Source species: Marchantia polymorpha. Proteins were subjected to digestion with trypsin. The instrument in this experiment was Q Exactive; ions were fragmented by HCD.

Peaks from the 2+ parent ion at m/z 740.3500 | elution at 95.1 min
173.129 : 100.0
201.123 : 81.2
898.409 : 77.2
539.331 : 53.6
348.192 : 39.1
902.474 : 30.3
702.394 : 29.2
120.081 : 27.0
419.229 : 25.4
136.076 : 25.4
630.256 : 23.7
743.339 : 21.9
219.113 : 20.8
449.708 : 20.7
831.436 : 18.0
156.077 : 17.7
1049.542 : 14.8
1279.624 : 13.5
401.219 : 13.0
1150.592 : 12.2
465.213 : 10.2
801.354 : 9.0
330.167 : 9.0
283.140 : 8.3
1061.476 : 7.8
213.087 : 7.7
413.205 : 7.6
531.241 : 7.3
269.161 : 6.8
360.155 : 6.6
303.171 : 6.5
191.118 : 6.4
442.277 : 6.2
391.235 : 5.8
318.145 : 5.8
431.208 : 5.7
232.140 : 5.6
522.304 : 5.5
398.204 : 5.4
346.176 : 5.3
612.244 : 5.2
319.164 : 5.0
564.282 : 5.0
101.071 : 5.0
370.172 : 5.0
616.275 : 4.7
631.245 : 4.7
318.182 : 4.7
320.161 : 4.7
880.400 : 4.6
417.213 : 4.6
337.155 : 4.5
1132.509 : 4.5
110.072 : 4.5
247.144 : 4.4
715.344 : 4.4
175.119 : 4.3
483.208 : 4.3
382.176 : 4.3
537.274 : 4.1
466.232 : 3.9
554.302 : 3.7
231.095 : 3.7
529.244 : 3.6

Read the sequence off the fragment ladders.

The precursor ion (m/z 740.3500, charge 2+) has a neutral mass of 1478.685 Da.

The y series is read from the C-terminus and starts from water plus a proton (19.018):
y1 156.077: +137.059 = H
y2 269.161: +113.084 = L/I
y3 398.204: +129.043 = E
y4 529.244: +131.040 = M
y5 616.275: +87.031 = S
y ion 801.354: +185.079 = possibly A + N, or G + Q
y ion 898.409: +97.055 = P
y ion 1061.476: +163.067 = Y
y ion 1132.509: +71.033 = A
Gap from the last y ion to MH+: 347.18 = a gap, not read here

Beginning at a proton (1.007), read the b ions from the N-terminus:
b2 201.123: +200.116 = possibly L/I + S, or T + V
b3 348.192: +147.069 = F
b4 419.229: +71.037 = A

So far the sequence reads {200.116}FAYP{185.079}SMELH, with masses in place of the unread parts. I and L are not distinguished.

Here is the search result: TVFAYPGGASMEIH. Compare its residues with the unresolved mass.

200.116: TV, 200.116 by calculation
185.079: GGA, 185.080 by calculation
The peptide's calculated mass is 1478.686 Da.

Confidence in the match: 99%
Peak labels: imm. H 110.072 | imm. F 120.081 | imm. Y 136.076 | y_1 156.077 | a_2 173.129 | FA-28 internal 191.118 | b_2 201.123 | FA internal 219.113 | VF internal 247.144 | y_2 269.161 | PGGA internal 283.140 | YPG internal 318.145 | VFA internal 318.182 | b_3 348.192 | PGGAS internal 370.172 | FAY internal 382.176 | a_4 391.235 | y_3 398.204 | b_4-18 401.219 | b_4 419.229 | y_9(2+) 449.708 | y_4 529.244 | y_10(2+) 531.241 | b_5-18 564.282 | y_5 616.275 | y_8 801.354 | y_9-18 880.400 | y_9 898.409 | y_10 1061.476 | y_11 1132.509